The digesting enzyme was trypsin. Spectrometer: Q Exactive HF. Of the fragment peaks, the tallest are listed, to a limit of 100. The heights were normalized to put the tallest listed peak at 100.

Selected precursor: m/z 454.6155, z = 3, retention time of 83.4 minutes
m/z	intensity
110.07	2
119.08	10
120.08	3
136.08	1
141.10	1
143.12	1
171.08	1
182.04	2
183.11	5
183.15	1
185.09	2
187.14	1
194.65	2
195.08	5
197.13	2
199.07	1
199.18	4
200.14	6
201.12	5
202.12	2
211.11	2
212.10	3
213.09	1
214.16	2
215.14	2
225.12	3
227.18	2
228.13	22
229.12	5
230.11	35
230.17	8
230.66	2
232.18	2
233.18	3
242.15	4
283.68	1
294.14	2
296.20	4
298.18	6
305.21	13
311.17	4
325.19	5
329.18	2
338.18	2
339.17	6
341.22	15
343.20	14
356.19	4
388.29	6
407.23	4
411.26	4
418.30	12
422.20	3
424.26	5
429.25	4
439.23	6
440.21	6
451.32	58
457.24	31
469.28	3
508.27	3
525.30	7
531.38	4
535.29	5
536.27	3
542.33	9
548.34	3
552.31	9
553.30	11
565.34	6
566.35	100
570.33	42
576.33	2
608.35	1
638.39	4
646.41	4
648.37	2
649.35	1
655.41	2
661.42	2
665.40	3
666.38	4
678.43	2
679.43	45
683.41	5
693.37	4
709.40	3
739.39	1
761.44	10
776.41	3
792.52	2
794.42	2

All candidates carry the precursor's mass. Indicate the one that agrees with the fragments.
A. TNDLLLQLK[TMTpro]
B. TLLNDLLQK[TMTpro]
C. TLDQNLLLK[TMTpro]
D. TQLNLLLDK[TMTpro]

Final answer: D, TQLNLLLDK[TMTpro]. Ion matches (b and y): 1 for A, 2 for B, 2 for C and 10 for D.

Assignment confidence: confident
Ions assigned: int. LL-CO = 199.18, int. LN-CO = 200.14, int. LD-CO = 201.12, a2 = 202.12, b2-H2O = 212.10, b2-NH3 = 213.09, int. QL-CO = 214.16, int. LL = 227.18, int. LN = 228.13, int. LD = 229.12, b2 = 230.11, int. QL = 242.15, y2²⁺ = 283.68, whole tag = 305.21, b3-H2O = 325.19, int. LNL = 341.22, b3 = 343.20, int. QLN = 356.19, a4 = 429.25, b4-H2O = 439.23, b4-NH3 = 440.21, y1 = 451.32, b4 = 457.24, int. QLNL = 469.28, a5 = 542.33, y2-H2O = 548.34, b5-H2O = 552.31, b5-NH3 = 553.30, y2 = 566.35, b5 = 570.33, a6 = 655.41, y3-H2O = 661.42, b6-H2O = 665.40, b6-NH3 = 666.38, y3 = 679.43, b6 = 683.41, y4 = 792.52